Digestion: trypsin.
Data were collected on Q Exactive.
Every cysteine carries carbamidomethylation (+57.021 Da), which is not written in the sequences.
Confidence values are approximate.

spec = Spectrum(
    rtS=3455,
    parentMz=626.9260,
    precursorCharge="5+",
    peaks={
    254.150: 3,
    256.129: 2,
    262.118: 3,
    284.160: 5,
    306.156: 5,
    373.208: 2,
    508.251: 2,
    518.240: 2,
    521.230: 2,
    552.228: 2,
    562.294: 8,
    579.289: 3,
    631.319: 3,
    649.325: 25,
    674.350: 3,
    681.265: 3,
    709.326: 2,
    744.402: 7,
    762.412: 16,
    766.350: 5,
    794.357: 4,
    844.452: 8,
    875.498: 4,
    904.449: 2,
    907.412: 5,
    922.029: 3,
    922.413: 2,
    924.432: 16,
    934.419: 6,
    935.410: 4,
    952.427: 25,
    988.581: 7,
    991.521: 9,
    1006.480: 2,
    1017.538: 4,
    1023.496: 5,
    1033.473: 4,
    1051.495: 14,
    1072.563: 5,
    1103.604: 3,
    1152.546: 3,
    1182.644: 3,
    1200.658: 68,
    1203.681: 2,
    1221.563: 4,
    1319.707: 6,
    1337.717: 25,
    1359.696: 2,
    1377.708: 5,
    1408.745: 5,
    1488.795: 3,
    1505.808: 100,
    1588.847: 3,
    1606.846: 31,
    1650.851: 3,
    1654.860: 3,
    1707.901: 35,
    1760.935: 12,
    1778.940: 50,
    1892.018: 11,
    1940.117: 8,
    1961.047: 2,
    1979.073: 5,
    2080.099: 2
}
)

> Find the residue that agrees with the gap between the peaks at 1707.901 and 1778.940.
A difference of 71.039 is observed; it matches alanine (A), residue mass 71.037.

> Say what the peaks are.
562.294 is y5, 649.325 is y6 +S, 762.412 is y7 +L, 875.498 is y8 +L, 988.581 is y9 +L, 1103.604 is y10 +D, 1200.658 is y11 +P, 1337.717 is y12 +H, 1408.745 is y13 +A, 1505.808 is y14 +P, 1606.846 is y15 +T, 1707.901 is y16 +T, 1778.940 is y17 +A, 1892.018 is y18 +L, 1979.073 is y19 +S, 2080.099 is y20 +T, 991.521 is y28³⁺, 709.326 is b7, 766.350 is b8 +G, 952.427 is b9 +W, 1051.495 is b10 +V, 1152.546 is b11 +T, 631.319 is y6-H2O, 744.402 is y7-H2O, 1182.644 is y11-H2O, 1319.707 is y12-H2O, 1488.795 is y14-NH3, 1588.847 is y15-H2O, 1760.935 is y17-H2O, 1961.047 is y19-H2O, 254.150 is b3-H2O, 934.419 is b9-H2O, 935.410 is b9-NH3, 1033.473 is b10-H2O, 1221.563 is b12-H2O, 924.432 is a9, 1023.496 is a10, 306.156 is internal PAH, 373.208 is internal TSLA, 518.240 is internal PAHPD

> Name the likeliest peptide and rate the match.
GTLEGHNGWVTSLATTPAHPDLLLSGSRDK
Est. probability: 0.99

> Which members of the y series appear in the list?
y5, y6, y7, y8, y9, y10, y11, y12, y13, y14, y15, y16, y17, y18, y19, y20 and y28.

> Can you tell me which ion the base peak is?
That peak, m/z 1505.808, is y14: the last 14 residues (PAHPDLLLSGSRDK), charge 1+.

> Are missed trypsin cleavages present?
1, after R28.

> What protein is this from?
Small ribosomal subunit protein RACK1 (ASC1, P83774), residues 11 to 40.